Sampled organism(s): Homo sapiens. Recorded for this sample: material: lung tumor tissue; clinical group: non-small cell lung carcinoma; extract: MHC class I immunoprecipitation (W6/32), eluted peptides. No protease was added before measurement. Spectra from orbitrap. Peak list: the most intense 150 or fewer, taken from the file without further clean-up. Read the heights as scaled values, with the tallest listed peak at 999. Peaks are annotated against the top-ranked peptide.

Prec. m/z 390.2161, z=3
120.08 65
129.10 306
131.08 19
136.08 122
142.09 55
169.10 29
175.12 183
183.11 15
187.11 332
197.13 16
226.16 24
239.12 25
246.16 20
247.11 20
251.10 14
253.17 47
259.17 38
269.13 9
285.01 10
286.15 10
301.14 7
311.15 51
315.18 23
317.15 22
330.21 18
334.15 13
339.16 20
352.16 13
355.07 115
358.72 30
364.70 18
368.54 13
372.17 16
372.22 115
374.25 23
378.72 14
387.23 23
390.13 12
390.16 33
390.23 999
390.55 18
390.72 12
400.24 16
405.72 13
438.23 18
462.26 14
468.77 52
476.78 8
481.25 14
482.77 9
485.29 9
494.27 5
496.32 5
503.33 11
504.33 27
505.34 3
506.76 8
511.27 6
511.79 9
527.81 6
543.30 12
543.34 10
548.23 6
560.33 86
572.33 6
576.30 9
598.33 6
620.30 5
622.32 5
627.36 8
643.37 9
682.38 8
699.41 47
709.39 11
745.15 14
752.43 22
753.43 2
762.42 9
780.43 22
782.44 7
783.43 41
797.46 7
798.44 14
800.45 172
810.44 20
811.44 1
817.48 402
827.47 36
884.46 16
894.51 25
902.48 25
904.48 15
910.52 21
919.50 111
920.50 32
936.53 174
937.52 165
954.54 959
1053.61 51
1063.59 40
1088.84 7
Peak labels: 175.12 = y1 +R; 246.16 = y2 +A; 374.25 = y3 +K; 560.33 = y4 +W; 358.72 = y5^2 +R; 817.48 = y6 +T; 954.54 = y7 +H; 1053.61 = y8 +V; 352.16 = b3 +DVH; 543.30 = y4-NH3; 699.41 = y5-NH3; 800.45 = y6-NH3; 400.24 = y6-H2O^2; 936.53 = y7-H2O; 937.52 = y7-NH3; 468.77 = y7-H2O^2; 334.15 = b3-H2O; 187.11 = a2; 239.12 = internal-HT; 572.33 = internal-TRWK
Assignment: DVHTRWKAR (confident)
Molecular formula: C51H81N19O13 | Theoretical neutral mass: 1167.6261 Da | Mass error: +0.3 ppm | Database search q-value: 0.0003 | Protein's organism: Homo sapiens | Residues whose order the peaks leave open: none